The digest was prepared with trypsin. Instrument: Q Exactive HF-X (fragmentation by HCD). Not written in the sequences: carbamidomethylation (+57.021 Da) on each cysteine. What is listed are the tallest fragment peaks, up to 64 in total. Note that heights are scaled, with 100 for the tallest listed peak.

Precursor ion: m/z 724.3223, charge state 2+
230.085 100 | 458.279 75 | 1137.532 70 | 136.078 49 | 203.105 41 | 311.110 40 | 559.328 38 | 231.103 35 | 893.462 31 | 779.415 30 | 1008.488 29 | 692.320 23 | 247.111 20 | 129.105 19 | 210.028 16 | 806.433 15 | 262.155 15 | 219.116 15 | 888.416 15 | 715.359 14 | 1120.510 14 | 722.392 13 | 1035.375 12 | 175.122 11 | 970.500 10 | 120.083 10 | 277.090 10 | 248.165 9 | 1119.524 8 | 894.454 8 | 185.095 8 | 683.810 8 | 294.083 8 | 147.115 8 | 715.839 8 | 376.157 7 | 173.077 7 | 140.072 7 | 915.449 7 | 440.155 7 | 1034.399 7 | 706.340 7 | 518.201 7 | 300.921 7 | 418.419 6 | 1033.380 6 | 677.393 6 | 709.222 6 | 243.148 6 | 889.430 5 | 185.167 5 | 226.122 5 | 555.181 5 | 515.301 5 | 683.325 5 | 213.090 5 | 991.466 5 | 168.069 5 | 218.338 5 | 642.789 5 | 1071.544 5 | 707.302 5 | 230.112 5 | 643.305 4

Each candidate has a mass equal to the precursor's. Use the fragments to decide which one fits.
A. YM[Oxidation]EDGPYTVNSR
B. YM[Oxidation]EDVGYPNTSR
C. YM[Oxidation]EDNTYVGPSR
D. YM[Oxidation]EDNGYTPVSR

D; YM[Oxidation]EDNGYTPVSR.

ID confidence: confident
Ion assignments: 458.279 -> y4, 1137.532 -> y10, 136.078 -> imm Y, 311.110 -> b2, 559.328 -> y5, 893.462 -> y8, 779.415 -> y7, 1008.488 -> y9, 692.320 -> parent-64^2, 247.111 -> b2-64, 262.155 -> y2, 1120.510 -> y10-17, 722.392 -> y6, 175.122 -> y1, 277.090 -> int(M[Oxidation]E), 1119.524 -> y10-18, 376.157 -> b3-64, 440.155 -> b3, 709.222 -> b6-17, 555.181 -> b4, 991.466 -> y9-17, 642.789 -> y11^2